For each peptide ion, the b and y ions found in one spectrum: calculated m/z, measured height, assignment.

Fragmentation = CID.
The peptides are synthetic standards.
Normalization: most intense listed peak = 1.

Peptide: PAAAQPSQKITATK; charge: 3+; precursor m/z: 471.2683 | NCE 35
147.113[0.013] y1,
160.102[0.001] y3++,
169.097[0.113] b2,
240.134[0.054] b3,
248.160[0.017] y2,
267.168[0.003] y5++,
311.171[0.032] b4,
319.198[0.013] y3,
331.216[0.012] y6++,
395.245[0.005] y7++,
420.245[0.036] y4,
439.230[0.116] b5,
440.238[0.026] b9++,
487.287[0.121] y9++,
496.780[0.006] b10++,
533.329[0.071] y5,
536.283[0.006] b6,
547.304[0.006] b11++,
551.317[0.021] y10++,
582.822[0.007] b12++,
586.835[0.111] y11++,
622.354[1.000] y12++,
623.315[0.146] b7,
633.346[0.011] b13++,
657.872[0.580] y13++,
661.424[0.047] y6,
751.373[0.022] b8,
789.483[0.023] y7,
876.515[0.011] y8,
879.468[0.007] b9,
973.568[0.089] y9,
992.552[0.001] b10,
1093.600[0.001] b11,
1101.626[0.001] y10,
1172.663[0.001] y11

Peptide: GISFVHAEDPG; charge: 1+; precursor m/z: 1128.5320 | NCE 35
405.213[0.001] b4,
417.162[0.001] y4,
488.199[0.001] y5,
504.282[0.004] b5,
625.258[0.068] y6,
641.341[0.081] b6,
712.378[0.117] b7,
724.326[0.014] y7,
841.420[0.170] b8,
871.394[0.010] y8,
956.447[1.000] b9,
958.427[0.036] y9,
1053.500[0.029] b10,
1071.510[0.001] y10

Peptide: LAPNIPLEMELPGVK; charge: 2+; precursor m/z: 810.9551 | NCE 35
246.181[0.001] y2,
282.181[0.001] b3,
303.203[0.001] y3,
387.215[0.001] y7++,
396.224[0.009] b4,
400.255[0.030] y4,
451.736[0.001] y8++,
508.278[0.001] y9++,
509.308[0.080] b5,
513.340[0.007] y5,
556.805[0.003] y10++,
606.361[0.003] b6,
613.347[0.006] y11++,
642.382[0.005] y6,
670.368[0.002] y12++,
718.895[1.000] y13++,
719.445[1.000] b7,
754.413[0.017] y14++,
773.423[0.011] y7,
848.488[0.004] b8,
902.465[0.007] y8,
979.528[0.003] b9,
1015.549[0.004] y9,
1108.571[0.007] b10,
1112.602[0.341] y10,
1221.655[0.027] b11,
1225.686[0.013] y11,
1318.708[0.001] b12,
1339.729[0.005] y12,
1375.729[0.001] b13,
1436.782[0.009] y13,
1474.797[0.006] b14,
1507.819[0.001] y14

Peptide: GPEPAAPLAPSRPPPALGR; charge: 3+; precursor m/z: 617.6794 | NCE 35
232.140[0.001] y2,
257.161[0.006] y5++,
284.124[0.216] b3,
345.224[0.001] y3,
354.214[0.004] y7++,
381.177[0.011] b4,
416.262[0.003] y4,
452.214[0.030] b5,
475.780[0.002] y9++,
513.314[0.002] y5,
523.251[0.980] b6,
524.307[0.209] y10++,
559.825[0.056] y11++,
572.809[0.014] b12++,
610.367[0.004] y6,
664.893[1.000] y13++,
700.412[0.190] y14++,
707.420[0.012] y7,
718.388[0.010] b15++,
733.388[0.011] b8,
804.425[0.019] b9,
810.449[0.003] b17++,
848.978[0.201] y17++,
863.521[0.001] y8,
897.505[0.003] y18++,
901.478[0.001] b10,
950.553[0.001] y9,
988.510[0.001] b11

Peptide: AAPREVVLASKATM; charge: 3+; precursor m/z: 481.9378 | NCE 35
143.081[0.011] b2,
150.058[0.042] y1,
240.134[0.005] b3,
251.106[0.020] y2,
263.143[0.010] b5++,
269.139[0.012] y5++,
304.657[0.061] y6++,
312.677[0.083] b6++,
322.143[0.010] y3,
361.199[0.342] y7++,
362.211[0.370] b7++,
396.235[0.035] b4,
410.733[0.078] y8++,
418.753[0.775] b8++,
450.238[0.113] y4,
454.272[1.000] b9++,
460.268[0.126] y9++,
497.788[0.073] b10++,
525.278[0.009] b5,
537.270[0.402] y5,
561.835[0.035] b11++,
597.354[0.079] b12++,
602.840[0.029] y11++,
608.307[0.493] y6,
624.346[0.091] b6,
647.878[0.300] b13++,
651.366[0.308] y12++,
721.391[0.220] y7,
723.415[0.321] b7,
820.460[0.026] y8,
836.499[0.046] b8,
907.536[0.007] b9,
919.528[0.001] y9,
994.568[0.004] b10

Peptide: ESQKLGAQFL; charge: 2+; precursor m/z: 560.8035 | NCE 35
217.082[0.047] b2,
279.170[0.216] y2,
322.174[0.004] b6++,
345.140[0.107] b3,
407.229[0.103] y3,
452.766[0.063] y8++,
473.235[0.120] b4,
478.266[0.111] y4,
495.256[1.000] b9++,
496.282[0.249] y9++,
535.287[0.219] y5,
586.320[0.038] b5,
643.341[0.044] b6,
648.372[0.120] y6,
714.378[0.034] b7,
776.466[0.111] y7,
842.437[0.083] b8,
904.525[0.021] y8,
989.505[0.075] b9,
991.557[0.006] y9

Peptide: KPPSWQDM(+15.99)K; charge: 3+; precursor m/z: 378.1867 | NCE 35
113.581[0.001] b2++,
147.113[0.025] y1,
162.108[0.001] b3++,
205.091[0.036] y3++,
205.624[0.036] b4++,
226.155[0.181] b2,
269.121[0.277] y4++,
294.148[0.118] y2,
298.663[1.000] b5++,
323.208[0.067] b3,
362.692[0.981] b6++,
405.676[0.054] y6++,
409.175[0.962] y3,
410.240[0.434] b4,
420.206[0.103] b7++,
454.203[0.153] y7++,
493.724[0.234] b8++,
502.729[0.034] y8++,
537.234[0.720] y4,
596.319[0.248] b5,
723.313[0.019] y5,
724.378[0.012] b6,
810.345[0.002] y6,
839.405[0.001] b7

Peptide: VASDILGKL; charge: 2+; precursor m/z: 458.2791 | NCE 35
132.102[0.035] y1,
171.113[0.259] b2,
258.145[0.040] b3,
260.197[0.053] y2,
272.197[0.003] y5++,
317.218[0.337] y3,
373.172[0.085] b4,
373.226[0.085] y7++,
392.732[0.243] b8++,
408.745[0.008] y8++,
430.302[0.387] y4,
486.256[0.190] b5,
543.386[0.088] y5,
599.340[0.341] b6,
656.361[0.101] b7,
658.413[0.070] y6,
745.445[1.000] y7,
784.456[0.398] b8,
816.483[0.108] y8

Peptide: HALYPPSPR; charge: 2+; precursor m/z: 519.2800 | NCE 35
175.119[0.010] y1,
209.103[0.431] b2,
243.129[0.007] b4++,
272.172[0.015] y2,
277.158[0.026] y5++,
291.655[0.002] b5++,
322.187[0.203] b3,
340.182[0.002] b6++,
358.690[0.006] y6++,
359.204[0.007] y3,
415.232[0.004] y7++,
450.751[0.005] y8++,
456.257[0.045] y4,
485.251[0.533] b4,
553.309[1.000] y5,
582.303[0.017] b5,
679.356[0.005] b6,
716.373[0.589] y6,
766.388[0.016] b7,
829.457[0.831] y7,
863.441[0.005] b8,
900.494[0.238] y8

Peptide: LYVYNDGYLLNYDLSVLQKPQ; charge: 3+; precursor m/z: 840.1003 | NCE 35
244.129[0.093] y2,
277.155[0.019] b2,
372.224[0.284] y3,
376.223[0.091] b3,
456.779[0.009] y8++,
500.283[0.396] y4,
539.286[0.047] b4,
595.824[0.032] y10++,
613.367[1.000] y5,
652.846[0.049] y11++,
653.329[0.096] b5,
709.388[0.256] y12++,
712.435[0.219] y6,
765.930[0.167] y13++,
768.356[0.088] b6,
799.467[0.295] y7,
847.462[0.024] y14++,
912.551[0.074] y8,
933.486[0.143] y16++,
988.441[0.242] b8,
990.507[0.043] y17++,
1027.578[0.079] y9,
1072.039[0.033] y18++,
1101.525[0.198] b9,
1138.086[0.195] b19++,
1186.612[0.026] b20++,
1190.642[0.030] y10,
1203.105[0.017] y20++,
1214.609[0.304] b10,
1304.684[0.016] y11,
1328.652[0.083] b11,
1417.769[0.010] y12,
1491.715[0.064] b12,
1530.853[0.003] y13,
1606.742[0.089] b13,
1693.916[0.003] y14,
1719.826[0.042] b14,
1806.859[0.019] b15,
1905.927[0.050] b16

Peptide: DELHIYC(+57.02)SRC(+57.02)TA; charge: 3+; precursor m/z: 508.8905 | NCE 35
191.103[0.027] y2,
245.077[0.170] b2,
248.114[0.002] b4++,
254.121[0.004] y4++,
297.637[0.015] y5++,
304.656[0.010] b5++,
351.133[0.041] y3,
358.161[0.046] b3,
377.652[0.123] y6++,
386.187[0.108] b6++,
459.184[0.097] y7++,
466.203[0.392] b7++,
495.220[0.084] b4,
509.719[0.001] b8++,
515.726[0.005] y8++,
584.255[0.122] y9++,
587.769[0.126] b9++,
594.266[0.275] y5,
608.304[0.060] b5,
640.797[1.000] y10++,
667.784[0.204] b10++,
705.319[0.020] y11++,
718.308[0.733] b11++,
754.297[0.115] y6,
771.367[0.097] b6,
917.360[0.011] y7,
931.398[0.011] b7,
1030.444[0.009] y8

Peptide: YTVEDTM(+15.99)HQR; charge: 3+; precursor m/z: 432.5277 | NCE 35
175.119[0.011] y1,
220.622[0.004] y3++,
265.118[0.116] b2,
294.140[0.004] y4++,
303.178[0.012] y2,
344.663[0.086] y5++,
364.187[0.003] b3,
402.177[0.033] y6++,
440.236[0.011] y3,
466.698[0.121] y7++,
493.229[0.004] b4,
497.203[0.002] b8++,
516.232[1.000] y8++,
561.232[0.002] b9++,
566.756[0.169] y9++,
587.272[0.002] y4,
608.256[0.009] b5,
688.320[0.003] y5,
709.304[0.001] b6,
803.346[0.005] y6,
856.339[0.001] b7,
932.389[0.002] y7,
993.398[0.001] b8

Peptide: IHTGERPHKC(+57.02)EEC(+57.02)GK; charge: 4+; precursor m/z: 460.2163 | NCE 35
147.113[0.027] y1,
182.586[0.014] y3++,
204.134[0.039] y2,
205.113[0.030] b4++,
232.126[0.015] b6+++,
251.150[0.786] b2,
269.635[0.012] b5++,
304.130[0.017] y7+++,
310.163[0.013] b8+++,
311.629[0.019] y5++,
347.685[0.121] b6++,
352.198[0.070] b3,
364.165[0.248] y3,
382.167[0.178] y9+++,
391.644[0.141] y6++,
406.205[0.184] b10+++,
409.219[0.065] b4,
434.201[0.331] y10+++,
449.219[0.707] b11+++,
455.691[0.144] y7++,
464.741[0.053] b8++,
477.215[0.099] y11+++,
493.208[0.182] y4,
496.222[0.255] y12+++,
524.221[0.449] y8++,
545.577[0.067] b13+++,
575.591[1.000] y14+++,
608.804[0.049] b10++,
622.250[0.151] y5,
650.798[0.066] y10++,
673.325[0.023] b11++,
694.363[0.012] b6,
715.319[0.006] y11++,
737.846[0.022] b12++,
743.830[0.068] y12++,
782.281[0.212] y6,
794.354[0.005] y13++,
846.372[0.009] b14++,
910.376[0.010] y7